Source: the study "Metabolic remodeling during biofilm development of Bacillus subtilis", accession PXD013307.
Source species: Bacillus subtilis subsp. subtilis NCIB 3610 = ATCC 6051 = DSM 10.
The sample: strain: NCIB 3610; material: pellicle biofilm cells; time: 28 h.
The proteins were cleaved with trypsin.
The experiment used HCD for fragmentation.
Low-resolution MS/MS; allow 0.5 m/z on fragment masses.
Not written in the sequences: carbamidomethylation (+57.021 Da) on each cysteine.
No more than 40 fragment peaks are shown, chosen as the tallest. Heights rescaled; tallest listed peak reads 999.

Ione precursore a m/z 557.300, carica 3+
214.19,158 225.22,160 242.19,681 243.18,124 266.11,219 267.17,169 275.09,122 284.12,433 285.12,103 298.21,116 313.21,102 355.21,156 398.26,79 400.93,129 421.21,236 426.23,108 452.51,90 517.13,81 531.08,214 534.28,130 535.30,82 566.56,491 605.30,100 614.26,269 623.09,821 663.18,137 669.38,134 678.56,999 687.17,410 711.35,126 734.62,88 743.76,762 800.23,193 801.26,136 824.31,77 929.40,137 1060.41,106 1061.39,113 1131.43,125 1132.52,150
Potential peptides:
1. ALLQLAMEHEIHHK 99%
Matched intensity: 56%
Cleavages seen: 11 of 13
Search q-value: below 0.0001
From protein: Uncharacterized protein YjoA (yjoA, O34334)
Protein's organism: Bacillus subtilis
Neutral mass: 1668.878 Da
Order not shown by the fragments: A1-L2, H13-K14
Interpreted peaks:
214.19,158 [unknown] 225.22,160 [unknown] 242.19,681 [unknown] 243.18,124 [unknown] 266.11,219 [y2-H2O] 267.17,169 [unknown] 275.09,122 [unknown] 284.12,433 [y2] 285.12,103 [unknown] 298.21,116 [b3] 313.21,102 [unknown] 355.21,156 [unknown] 398.26,79 [a4] 400.93,129 [y6²⁺] 421.21,236 [y3] 426.23,108 [b4] 452.51,90 [unknown] 517.13,81 [unknown] 531.08,214 [y8²⁺] 534.28,130 [y4] 535.30,82 [unknown] 566.56,491 [y9²⁺] 605.30,100 [unknown] 614.26,269 [y10-NH3²⁺ or y10-H2O²⁺] 623.09,821 [y10²⁺] 663.18,137 [y5] 669.38,134 [unknown] 678.56,999 [unknown] 687.17,410 [y11²⁺] 711.35,126 [unknown] 734.62,88 [unknown] 743.76,762 [y12²⁺] 800.23,193 [y6 or y13²⁺] 801.26,136 [unknown] 824.31,77 [unknown] 929.40,137 [y7] 1060.41,106 [y8] 1061.39,113 [unknown] 1131.43,125 [y9] 1132.52,150 [unknown]